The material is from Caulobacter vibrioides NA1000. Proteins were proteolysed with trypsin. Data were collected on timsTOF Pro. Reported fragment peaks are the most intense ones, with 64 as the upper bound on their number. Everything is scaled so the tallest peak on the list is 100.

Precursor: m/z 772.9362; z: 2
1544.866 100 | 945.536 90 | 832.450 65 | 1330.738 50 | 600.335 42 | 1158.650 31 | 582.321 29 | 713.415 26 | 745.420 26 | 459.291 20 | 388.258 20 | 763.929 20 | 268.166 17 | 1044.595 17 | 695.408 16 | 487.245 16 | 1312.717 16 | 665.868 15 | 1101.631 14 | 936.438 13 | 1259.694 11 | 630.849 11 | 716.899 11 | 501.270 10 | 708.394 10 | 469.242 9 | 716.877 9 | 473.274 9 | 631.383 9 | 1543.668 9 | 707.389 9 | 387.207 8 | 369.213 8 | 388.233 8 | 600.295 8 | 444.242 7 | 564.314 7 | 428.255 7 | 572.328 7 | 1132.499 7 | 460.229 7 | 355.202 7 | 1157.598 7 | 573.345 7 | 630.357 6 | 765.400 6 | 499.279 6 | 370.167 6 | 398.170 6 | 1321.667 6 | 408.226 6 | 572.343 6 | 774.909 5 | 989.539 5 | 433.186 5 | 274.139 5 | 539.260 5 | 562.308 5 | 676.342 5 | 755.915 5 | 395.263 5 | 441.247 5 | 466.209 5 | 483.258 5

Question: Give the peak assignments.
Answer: 1544.866 (precursor), 945.536 (y10), 832.450 (y9), 1330.738 (y15), 600.335 (b7), 1158.650 (y13), 582.321 (b7-H2O), 713.415 (b8), 745.420 (y8), 459.291 (y5), 388.258 (y4), 763.929 (precursor-H2O++), 268.166 (b3-H2O), 1044.595 (y11), 695.408 (b8-H2O), 1312.717 (y15-H2O), 665.868 (y15++), 1101.631 (y12), 1259.694 (y14), 501.270 (b6), 473.274 (y10++), 631.383 (y7), 707.389 (y16-H2O++), 369.213 (b4-H2O), 444.242 (b5), 1157.598 (b13), 630.357 (y14++), 572.343 (a7), 274.139 (int(TAT)), 483.258 (b6-H2O)

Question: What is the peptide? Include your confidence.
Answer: ITATGGVLSNTAAGLAK (confidence 99%)

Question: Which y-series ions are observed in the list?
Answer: y4, y5, y7, y8, y9, y10, y11, y12, y13, y14 and y15.

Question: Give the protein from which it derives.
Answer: Imidazolonepropionase-related amidohydrolase (CCNA_00302, A0A0H3C5L3), residues 212 to 228.